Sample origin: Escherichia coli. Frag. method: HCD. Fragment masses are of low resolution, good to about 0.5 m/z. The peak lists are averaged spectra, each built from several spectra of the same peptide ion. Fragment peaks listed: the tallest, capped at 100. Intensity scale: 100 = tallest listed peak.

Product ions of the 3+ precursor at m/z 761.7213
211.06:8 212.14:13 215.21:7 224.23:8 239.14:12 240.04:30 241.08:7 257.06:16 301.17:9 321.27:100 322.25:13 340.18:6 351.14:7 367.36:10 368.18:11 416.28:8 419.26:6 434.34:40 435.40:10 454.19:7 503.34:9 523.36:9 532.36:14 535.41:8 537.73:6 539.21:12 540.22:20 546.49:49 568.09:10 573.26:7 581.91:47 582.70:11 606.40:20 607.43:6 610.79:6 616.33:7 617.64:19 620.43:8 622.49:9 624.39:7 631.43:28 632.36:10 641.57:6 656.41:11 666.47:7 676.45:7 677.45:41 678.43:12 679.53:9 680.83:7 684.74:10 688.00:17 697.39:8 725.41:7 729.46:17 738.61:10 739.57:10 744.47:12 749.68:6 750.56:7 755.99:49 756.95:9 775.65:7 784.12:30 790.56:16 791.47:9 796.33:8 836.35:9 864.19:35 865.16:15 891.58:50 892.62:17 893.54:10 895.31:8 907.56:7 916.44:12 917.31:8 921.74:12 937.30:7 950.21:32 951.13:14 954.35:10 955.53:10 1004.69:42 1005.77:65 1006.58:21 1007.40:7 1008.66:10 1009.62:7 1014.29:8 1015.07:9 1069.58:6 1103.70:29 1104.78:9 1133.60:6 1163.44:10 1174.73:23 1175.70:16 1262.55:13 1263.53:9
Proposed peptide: QQQGDC[Carbamidomethyl]PTGHAVITLAGDL[Label:13C(6)]PAK (99%)
Modifications: carbamidomethylation on C6 and a heavy SILAC label on L19 | Elemental formula: C90[13C]6H157N29O33S | Matched intensity: 46% | Source protein: O-acetyl-ADP-ribose deacetylase (ymdB, P0A8D6)
Peak assignments: 434.34 = y4, 606.40 = y6, 677.45 = y7, 790.56 = y8, 891.58 = y9, 1004.69 = y10, 1103.70 = y11, 1174.73 = y12, 656.41 = y13++, 784.12 = y16++, 864.19 = y17++, 921.74 = y18++, 950.21 = y19++, 1014.29 = y20++, 416.28 = y4-H2O, 532.36 = y5-NH3, 239.14 = b2-H2O, 368.18 = b3-NH3, 539.21 = b5-H2O, 540.22 = b5-NH3, 796.33 = b7-H2O, 581.91 = b11-H2O++, 631.43 = b12-H2O++, 688.00 = b13-H2O++, 916.44 = b18-H2O++, 755.99 = parent-H2O+++, 435.40 = y4 13C, 607.43 = y6 13C, 678.43 = y7 13C, 791.47 = y8 13C, 892.62 = y9 13C, 1104.78 = y11 13C, 1175.70 = y12 13C